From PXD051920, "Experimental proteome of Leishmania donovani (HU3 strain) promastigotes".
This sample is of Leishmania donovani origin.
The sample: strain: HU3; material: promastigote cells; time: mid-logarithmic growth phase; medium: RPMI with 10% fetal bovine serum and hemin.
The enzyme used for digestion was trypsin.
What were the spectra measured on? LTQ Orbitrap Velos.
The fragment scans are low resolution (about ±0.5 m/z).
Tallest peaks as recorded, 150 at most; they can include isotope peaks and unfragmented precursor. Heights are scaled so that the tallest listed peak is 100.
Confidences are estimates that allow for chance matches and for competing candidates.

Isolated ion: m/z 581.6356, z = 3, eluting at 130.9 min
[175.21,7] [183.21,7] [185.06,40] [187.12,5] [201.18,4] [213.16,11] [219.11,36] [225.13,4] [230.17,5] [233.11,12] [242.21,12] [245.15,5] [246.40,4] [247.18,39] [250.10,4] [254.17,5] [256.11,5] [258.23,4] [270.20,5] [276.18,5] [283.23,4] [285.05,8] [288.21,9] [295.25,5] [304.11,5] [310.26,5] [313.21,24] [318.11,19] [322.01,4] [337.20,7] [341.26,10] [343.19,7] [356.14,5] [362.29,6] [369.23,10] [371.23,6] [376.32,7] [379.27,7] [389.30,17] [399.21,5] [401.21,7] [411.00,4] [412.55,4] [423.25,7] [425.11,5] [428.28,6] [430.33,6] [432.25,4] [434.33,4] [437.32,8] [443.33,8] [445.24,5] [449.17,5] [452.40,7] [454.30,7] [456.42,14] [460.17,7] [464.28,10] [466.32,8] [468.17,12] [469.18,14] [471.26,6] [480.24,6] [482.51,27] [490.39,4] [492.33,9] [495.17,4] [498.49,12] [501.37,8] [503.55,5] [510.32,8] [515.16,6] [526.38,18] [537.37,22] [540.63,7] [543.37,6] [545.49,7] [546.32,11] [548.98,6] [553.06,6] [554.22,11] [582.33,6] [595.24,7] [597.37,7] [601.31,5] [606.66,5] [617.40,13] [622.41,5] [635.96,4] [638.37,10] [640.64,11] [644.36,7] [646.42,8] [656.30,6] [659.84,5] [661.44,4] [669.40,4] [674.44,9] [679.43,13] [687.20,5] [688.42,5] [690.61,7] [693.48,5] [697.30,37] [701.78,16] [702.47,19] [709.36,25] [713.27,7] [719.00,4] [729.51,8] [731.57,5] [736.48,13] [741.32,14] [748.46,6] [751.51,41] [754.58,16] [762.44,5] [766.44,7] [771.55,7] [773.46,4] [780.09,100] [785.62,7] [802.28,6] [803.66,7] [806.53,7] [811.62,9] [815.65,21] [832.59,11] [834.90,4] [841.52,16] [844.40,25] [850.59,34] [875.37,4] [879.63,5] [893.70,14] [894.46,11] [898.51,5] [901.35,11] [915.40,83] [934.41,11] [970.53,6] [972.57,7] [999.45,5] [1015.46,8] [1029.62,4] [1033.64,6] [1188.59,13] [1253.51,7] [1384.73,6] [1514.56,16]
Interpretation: IAGVDVTDMSDLHTIR 99%
Mods: none
Chemical formula: C73H123N21O26S
Theoretical neutral mass: 1741.8669 Da
Matched intensity: 28%
Neutral mass: 1741.885 Da
Residues the ladder does not order: D11-L12
Ions assigned: 175.21 y1, 185.06 b2, 242.21 b3, 288.21 y2, 313.21 a4, 341.26 b4, 389.30 y3, 456.42 b5, 501.37 y13^3+, 526.38 y4, 537.37 b6-18, 638.37 b7-18, 656.30 b7, 701.78 y12^2+, 736.48 y6-18, 751.51 y13^2+, 754.58 y6, 780.09 y14^2+, 815.65 y15^2+, 841.52 y7, 972.57 y8, 1188.59 y10